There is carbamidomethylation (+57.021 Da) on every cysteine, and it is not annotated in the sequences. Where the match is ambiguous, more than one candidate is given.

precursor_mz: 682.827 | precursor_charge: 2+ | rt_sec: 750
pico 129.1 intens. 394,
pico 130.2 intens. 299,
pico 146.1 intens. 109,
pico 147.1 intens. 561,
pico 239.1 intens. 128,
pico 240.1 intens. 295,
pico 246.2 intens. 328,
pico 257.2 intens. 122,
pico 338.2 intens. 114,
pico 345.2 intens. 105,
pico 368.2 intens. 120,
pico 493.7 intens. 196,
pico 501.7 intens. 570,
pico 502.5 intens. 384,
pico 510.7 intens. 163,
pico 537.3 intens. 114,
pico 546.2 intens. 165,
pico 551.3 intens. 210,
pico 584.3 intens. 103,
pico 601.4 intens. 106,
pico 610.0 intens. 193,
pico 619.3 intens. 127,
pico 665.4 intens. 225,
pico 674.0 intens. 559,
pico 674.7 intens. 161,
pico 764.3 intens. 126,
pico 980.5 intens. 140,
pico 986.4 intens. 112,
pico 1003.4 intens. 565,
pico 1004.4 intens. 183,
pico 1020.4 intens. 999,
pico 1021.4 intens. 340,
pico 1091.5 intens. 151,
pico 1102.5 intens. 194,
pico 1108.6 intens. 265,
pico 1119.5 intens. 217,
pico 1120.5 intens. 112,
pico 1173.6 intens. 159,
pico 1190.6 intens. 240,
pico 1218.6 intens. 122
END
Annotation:
147.1	y(1) +K
246.2	y(2) +V
345.2	y(3) +V
980.5	y(8)
1108.6	y(9) +Q
257.2	b(2) +QQ
1020.4	b(8)
1119.5	b(9) +V
1218.6	b(10) +V
129.1	y(1)-H2O
239.1	b(2)-H2O
240.1	b(2)-NH3
368.2	b(3)-NH3
1003.4	b(8)-NH3
1102.5	b(9)-NH3
1190.6	a(10)
1091.5	y(9)-NH3 or a(9)
674.0	p-H2O 2+
1004.4	b(8)-NH3 isotope
1021.4	b(8) isotope
1120.5	b(9) isotope
Match: QQQQQQNDVVK plus a sodium ion in place of a proton (+21.982 Da), site not determined
Estimated confidence: high
Organism: Homo sapiens
Precursor neutral mass: 1363.639 Da

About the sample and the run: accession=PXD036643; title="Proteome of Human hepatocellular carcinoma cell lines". This one is from Homo sapiens. Sample details: run type: fraction series; strain: HCCLM3; material: cultured cells; health: hepatocellular carcinoma; medium: DMEM with 10% fetal bovine serum; extract: whole-cell lysate tryptic peptides, high-pH reversed-phase fractionated; fraction: 1. The proteins underwent trypsin digestion. For these measurements the instrument was Q Exactive HF and fragmentation was done by HCD. MS2 resolution: low (0.5 m/z tolerance).